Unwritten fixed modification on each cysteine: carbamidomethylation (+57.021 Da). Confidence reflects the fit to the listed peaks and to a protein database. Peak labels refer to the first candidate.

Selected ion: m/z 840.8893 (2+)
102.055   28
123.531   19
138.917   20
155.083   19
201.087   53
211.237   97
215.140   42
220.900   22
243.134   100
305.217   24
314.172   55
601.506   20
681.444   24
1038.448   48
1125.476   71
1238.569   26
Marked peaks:
- imm E, 102.06
- internal-EA, 201.09
- a(2), 215.14
- b(2), 243.13
- b(3), 314.17
- y(9), 1038.45
- y(10), 1125.48
- y(11), 1238.57
Matches:
#1 LEAELSGNFEAEESR (0.90)
Chemical formula: C70H109N19O29 | Error: +0.1 ppm | Intensity explained: 63% | Bonds covered: 5 of 14 | Protein: Hemerythrin domain-containing protein (PHG264, Q7WX78) | Measured neutral mass: 1679.764 Da | Order not fixed by the main ion series: L1-E2, G7-R15

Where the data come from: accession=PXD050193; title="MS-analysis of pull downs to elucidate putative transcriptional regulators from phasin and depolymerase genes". Species: Cupriavidus necator H16. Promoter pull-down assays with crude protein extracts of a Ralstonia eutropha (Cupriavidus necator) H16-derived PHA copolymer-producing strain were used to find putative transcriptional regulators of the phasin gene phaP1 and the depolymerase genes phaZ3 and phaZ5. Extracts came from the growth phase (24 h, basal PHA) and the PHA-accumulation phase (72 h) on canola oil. Peptides were generated by digestion with trypsin. The instrument was Q Exactive HF. These are deconvoluted peaks, so an ion of higher charge, the precursor included, can appear at its 1+ m/z.